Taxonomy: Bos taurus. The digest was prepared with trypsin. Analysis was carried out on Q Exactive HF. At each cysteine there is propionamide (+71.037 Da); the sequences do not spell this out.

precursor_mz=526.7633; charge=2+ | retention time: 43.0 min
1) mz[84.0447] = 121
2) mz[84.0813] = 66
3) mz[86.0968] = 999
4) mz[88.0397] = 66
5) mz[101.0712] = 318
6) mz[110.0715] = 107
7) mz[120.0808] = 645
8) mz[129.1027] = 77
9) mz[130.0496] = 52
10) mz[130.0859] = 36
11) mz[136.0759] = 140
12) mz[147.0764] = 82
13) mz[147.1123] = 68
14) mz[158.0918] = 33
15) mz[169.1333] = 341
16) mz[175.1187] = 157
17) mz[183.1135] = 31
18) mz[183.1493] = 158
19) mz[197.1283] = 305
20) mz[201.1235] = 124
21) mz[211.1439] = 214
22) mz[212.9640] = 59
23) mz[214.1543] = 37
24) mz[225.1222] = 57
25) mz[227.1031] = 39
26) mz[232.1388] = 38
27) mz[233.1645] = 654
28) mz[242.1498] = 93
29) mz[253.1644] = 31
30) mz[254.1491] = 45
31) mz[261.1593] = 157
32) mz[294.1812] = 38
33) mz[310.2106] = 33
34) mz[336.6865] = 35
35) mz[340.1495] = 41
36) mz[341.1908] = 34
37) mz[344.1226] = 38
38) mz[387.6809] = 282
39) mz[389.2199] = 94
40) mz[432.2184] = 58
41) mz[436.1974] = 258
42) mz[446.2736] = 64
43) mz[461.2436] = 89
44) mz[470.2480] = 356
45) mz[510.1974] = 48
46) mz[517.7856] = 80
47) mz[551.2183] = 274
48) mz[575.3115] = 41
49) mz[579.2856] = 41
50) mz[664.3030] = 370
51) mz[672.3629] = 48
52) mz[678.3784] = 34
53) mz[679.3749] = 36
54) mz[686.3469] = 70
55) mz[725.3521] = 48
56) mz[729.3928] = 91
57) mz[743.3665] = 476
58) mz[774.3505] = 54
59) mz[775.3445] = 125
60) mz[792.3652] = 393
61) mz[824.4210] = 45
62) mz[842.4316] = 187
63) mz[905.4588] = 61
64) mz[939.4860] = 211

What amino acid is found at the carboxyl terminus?
Arginine (R).

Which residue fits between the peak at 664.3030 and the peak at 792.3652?
Spacing 128.0622 -> glutamine (Q), residue mass 128.0586.

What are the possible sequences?
FLQIDSCR 0.99

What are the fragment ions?
- y1, 175.12
- y3, 436.20
- y4, 551.22
- y5, 664.30
- y6, 792.37
- y7, 905.46
- b2, 261.16
- b3, 389.22
- y1-NH3, 158.09
- y6-H2O, 774.35
- y6-NH3, 775.34
- y6-H2O++, 387.68
- b6-H2O, 686.35
- a2, 233.16
- int. LQ-CO, 214.15
- int. LQ, 242.15
- imm(Q-NH3), 84.04
- imm(L/I), 86.10
- imm(D), 88.04
- imm(Q), 101.07
- imm(F), 120.08

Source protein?
Mitochondrial enolase superfamily member 1 (ENOSF1, Q2KIA9), residues 324 to 331.